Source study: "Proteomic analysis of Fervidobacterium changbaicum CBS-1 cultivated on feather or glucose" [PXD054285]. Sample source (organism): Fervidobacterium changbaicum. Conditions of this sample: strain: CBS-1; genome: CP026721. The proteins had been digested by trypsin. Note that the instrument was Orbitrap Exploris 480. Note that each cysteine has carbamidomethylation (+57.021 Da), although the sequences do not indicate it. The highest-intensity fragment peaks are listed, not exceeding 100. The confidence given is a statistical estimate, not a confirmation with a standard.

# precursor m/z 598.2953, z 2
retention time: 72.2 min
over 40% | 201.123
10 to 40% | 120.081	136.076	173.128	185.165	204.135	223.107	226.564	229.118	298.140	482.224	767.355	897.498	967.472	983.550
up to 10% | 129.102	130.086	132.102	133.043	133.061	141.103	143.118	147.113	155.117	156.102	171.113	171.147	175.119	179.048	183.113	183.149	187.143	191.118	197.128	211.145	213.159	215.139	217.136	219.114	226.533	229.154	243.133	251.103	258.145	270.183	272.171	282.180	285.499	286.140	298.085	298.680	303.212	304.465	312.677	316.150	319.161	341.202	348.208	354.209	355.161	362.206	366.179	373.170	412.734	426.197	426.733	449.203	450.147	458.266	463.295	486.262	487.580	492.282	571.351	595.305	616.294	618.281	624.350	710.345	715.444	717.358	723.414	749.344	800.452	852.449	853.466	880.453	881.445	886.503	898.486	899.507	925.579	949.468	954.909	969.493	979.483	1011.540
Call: DISIGDIYDGK
Estimated confidence: 99%
Other contenders: none in contention
Mods: none; Monoisotopic mass: 1194.5768 Da; Mass error: -0.7 ppm; Intensity explained: 46%; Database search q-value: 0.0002; Organism: Fervidobacterium changbaicum; Measured neutral mass: 1194.576 Da
Explained peaks:
147.113  y1+
204.135  y2+
319.161  y3+
482.224  y4+
595.305  y5+
710.345  y6+
767.355  y7+
967.472  y9+
229.118  b2+
316.150  b3+
486.262  b5+
129.102  y1-H2O+
130.086  y1-NH3+
749.344  y7-H2O+
949.468  y9-H2O+
298.140  b3-H2O+
201.123  a2+
143.118  internal IG-CO
171.113  internal IG
258.145  internal SIG
286.140  internal IGD
373.170  internal SIGD
449.203  internal GDIY
136.076  imm Y